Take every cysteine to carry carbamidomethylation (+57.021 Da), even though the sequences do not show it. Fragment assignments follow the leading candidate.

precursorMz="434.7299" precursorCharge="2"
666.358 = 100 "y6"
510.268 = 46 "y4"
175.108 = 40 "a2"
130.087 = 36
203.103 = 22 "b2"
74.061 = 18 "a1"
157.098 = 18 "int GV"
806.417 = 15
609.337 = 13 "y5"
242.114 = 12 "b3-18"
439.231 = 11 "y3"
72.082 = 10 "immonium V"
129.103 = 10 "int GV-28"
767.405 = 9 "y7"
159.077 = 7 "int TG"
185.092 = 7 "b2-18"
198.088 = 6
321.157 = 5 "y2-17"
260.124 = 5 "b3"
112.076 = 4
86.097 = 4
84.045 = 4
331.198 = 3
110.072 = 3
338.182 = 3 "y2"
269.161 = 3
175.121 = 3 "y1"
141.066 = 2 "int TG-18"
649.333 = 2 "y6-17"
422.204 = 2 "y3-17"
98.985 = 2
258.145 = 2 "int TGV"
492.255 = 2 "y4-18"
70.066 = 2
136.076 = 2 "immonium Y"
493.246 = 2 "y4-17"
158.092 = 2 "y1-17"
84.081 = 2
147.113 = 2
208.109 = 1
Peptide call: TTGVATYR - confident
Modifications: none
Mass error: +0.2 ppm
Backbone bonds with an ion: 7 of 7
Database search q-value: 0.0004
Stretches of unproven order: none

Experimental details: The sample under study is from Enterobacter cloacae. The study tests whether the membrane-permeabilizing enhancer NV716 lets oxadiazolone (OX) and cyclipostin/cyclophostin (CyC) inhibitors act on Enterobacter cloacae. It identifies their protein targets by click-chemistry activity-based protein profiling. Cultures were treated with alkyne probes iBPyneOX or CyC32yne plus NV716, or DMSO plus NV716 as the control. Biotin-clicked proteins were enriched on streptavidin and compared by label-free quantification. Sample conditions: strain: ATCC 23355; material: cell lysate; extract: streptavidin enrichment of click-labelled proteins. The proteins had been digested by trypsin. What were the spectra measured on? Q Exactive Plus. Fragments with a clear isotope pattern were recalculated as singly charged ions.